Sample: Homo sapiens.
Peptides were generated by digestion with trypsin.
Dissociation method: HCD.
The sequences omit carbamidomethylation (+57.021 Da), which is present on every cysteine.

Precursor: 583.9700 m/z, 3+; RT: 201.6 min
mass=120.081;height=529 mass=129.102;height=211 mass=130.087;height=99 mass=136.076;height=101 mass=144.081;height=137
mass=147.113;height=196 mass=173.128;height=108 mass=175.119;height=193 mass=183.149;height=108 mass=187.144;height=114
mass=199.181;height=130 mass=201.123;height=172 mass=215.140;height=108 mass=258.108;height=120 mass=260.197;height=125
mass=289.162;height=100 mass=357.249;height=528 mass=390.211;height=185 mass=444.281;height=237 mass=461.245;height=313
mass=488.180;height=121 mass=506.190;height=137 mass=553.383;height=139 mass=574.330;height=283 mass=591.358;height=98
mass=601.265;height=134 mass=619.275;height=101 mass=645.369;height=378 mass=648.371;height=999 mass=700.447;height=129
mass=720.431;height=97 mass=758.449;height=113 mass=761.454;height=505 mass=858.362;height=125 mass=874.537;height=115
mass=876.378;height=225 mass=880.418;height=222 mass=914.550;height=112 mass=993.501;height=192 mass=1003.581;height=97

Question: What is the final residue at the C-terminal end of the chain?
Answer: It is lysine (K).

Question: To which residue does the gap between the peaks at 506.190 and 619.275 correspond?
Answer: The match is leucine or isoleucine (L/I): gap 113.085, residue mass 113.084.

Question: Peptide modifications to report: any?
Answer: No modification to report.

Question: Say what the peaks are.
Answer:
147.113: y1
260.197: y2
357.249: y3
444.281: y4
648.371: y6
761.454: y7
874.537: y8
1003.581: y9
506.190: b5
619.275: b6
876.378: b8
129.102: y1-H2O
130.087: y1-NH3
488.180: b5-H2O
601.265: b6-H2O
858.362: b8-H2O
258.108: int(QE)
120.081: imm(F)

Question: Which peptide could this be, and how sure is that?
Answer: TGSEMLQELLGFSPLK (prob. 0.99)

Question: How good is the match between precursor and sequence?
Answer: The calculated m/z is 583.9746, so the error is -7.8 ppm.